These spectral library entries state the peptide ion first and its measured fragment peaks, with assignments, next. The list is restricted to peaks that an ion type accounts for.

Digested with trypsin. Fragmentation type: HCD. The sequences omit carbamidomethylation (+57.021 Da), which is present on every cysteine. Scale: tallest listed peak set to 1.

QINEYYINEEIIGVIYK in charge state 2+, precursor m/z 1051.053
-----
214.156 1.00 a2
224.139 0.23 b2-H2O
226.083 0.23 int(NE-H2O)
227.176 0.33 int(II)
242.151 0.41 b2
244.094 0.97 int(NE)
310.178 0.60 y2
339.168 0.58 b3-NH3
357.178 0.19 int(INE)
407.158 0.42 int(NEY)
423.260 0.42 y3
467.228 0.42 b4-H2O
468.210 0.89 b4-NH3
485.237 0.59 b4
486.224 0.40 int(INEE)
579.349 0.63 y5
631.277 0.47 b5-NH3
692.433 0.40 y6
793.347 0.23 b6-H2O
794.342 0.29 b6-NH3
1042.050 0.23 precursor-H2O++
1177.640 0.90 y10
1290.735 0.85 y11
1453.784 0.52 y12
1454.778 0.57 y12 13C
1616.875 0.28 y13
-----
Certainty: confident, 99%

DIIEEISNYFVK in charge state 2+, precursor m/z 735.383
-----
201.124 1.00 a2
215.139 0.27 int(IE-CO)
229.119 0.49 b2
243.134 0.26 int(IE)
246.180 0.08 y2
259.093 0.07 int(EE)
342.205 0.08 b3
372.174 0.17 int(IEE)
393.254 0.17 y3
556.313 0.11 y4
670.352 0.10 y5
757.390 0.41 y6
870.474 0.26 y7
999.511 0.34 y8
1128.559 0.33 y9
1241.640 0.12 y10
-----
Certainty: confident, 99%

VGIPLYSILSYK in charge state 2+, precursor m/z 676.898
-----
147.113 0.23 y1
157.098 0.13 b2
183.149 0.67 int(IP-CO)
211.144 0.34 int(IP)
397.210 0.20 y3
461.243 0.09 int(PLYS)
510.296 0.15 y4
542.307 0.52 y9++
710.417 0.23 y6
873.472 0.81 y7
986.556 0.26 y8
1083.612 1.00 y9
-----
Certainty: confident, 99%

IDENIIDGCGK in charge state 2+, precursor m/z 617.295
-----
129.103 1.00 y1-H2O
130.086 0.20 y1-NH3
147.113 0.47 y1
201.124 0.20 a2
204.135 0.17 y2
229.118 0.32 b2
421.187 0.35 y4
472.203 0.18 b4
536.214 0.33 y5
649.298 0.60 y6
762.389 0.13 y7
876.431 0.12 y8
1005.470 0.17 y9
1120.482 0.27 y10
-----
Certainty: confident, 99%

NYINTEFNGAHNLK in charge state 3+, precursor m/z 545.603
-----
250.119 1.00 a2
278.114 0.25 b2
374.240 0.12 y3
391.199 0.11 b3
511.297 0.11 y4
639.361 0.18 y6
753.407 0.20 y7
900.471 0.33 y8
1029.521 0.19 y9
1130.555 0.13 y10
-----
Certainty: confident, 99%